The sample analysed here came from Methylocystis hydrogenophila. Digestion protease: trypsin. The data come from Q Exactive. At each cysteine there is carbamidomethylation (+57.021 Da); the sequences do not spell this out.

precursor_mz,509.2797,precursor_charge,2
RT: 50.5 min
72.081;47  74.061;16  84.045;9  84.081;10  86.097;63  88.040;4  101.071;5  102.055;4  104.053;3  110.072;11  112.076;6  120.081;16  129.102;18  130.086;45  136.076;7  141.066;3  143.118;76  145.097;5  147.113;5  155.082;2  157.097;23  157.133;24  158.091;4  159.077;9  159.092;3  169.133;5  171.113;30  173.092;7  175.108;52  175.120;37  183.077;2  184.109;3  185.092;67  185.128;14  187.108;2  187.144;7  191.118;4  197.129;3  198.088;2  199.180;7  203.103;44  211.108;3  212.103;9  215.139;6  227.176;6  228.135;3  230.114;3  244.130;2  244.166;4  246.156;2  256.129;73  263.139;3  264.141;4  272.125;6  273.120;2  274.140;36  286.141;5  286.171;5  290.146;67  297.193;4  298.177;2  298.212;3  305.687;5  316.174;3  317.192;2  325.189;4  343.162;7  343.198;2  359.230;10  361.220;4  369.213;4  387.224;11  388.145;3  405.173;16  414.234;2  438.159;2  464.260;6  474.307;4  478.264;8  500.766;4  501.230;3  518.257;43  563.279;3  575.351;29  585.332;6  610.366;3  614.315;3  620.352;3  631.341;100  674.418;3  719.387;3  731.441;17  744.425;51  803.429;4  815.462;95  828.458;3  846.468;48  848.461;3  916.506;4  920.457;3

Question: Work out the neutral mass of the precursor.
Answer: Neutral mass: 1016.545 Da; formula: (m/z − 1.00728) × 2.

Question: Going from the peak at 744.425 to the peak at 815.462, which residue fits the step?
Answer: Gap of 71.037 observed, consistent with residue mass 71.037 for alanine (A).

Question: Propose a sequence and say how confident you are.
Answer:
1. TTAILLDDR | 99%

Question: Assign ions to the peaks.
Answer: 74.061 -> a1; 86.097 -> imm L/I; 88.040 -> imm D; 145.097 -> TA-CO internal; 155.082 -> TA-H2O internal; 157.133 -> AI-CO internal; 158.091 -> y1-NH3; 173.092 -> TA internal; 175.108 -> a2; 175.120 -> y1; 185.092 -> b2-H2O; 185.128 -> AI internal; 199.180 -> IL-CO internal; 203.103 -> b2; 227.176 -> IL internal; 256.129 -> b3-H2O; 273.120 -> y2-NH3; 274.140 -> b3; 290.146 -> y2; 298.212 -> AIL internal; 316.174 -> y5 2+; 359.230 -> a4; 369.213 -> b4-H2O; 387.224 -> b4; 388.145 -> y3-NH3; 405.173 -> y3; 500.766 -> prec-NH3 2+; 501.230 -> y4-NH3; 518.257 -> y4; 614.315 -> y5-NH3; 631.341 -> y5; 744.425 -> y6; 815.462 -> y7; 916.506 -> y8
Looks chimeric with: AVDGVTLSVR (2+, m/z 508.79): 171.113 -> b2; 286.141 -> b3; 343.162 -> b4; 361.220 -> y3; 474.307 -> y4; 575.351 -> y5; 674.418 -> y6; 731.441 -> y7; 846.468 -> y8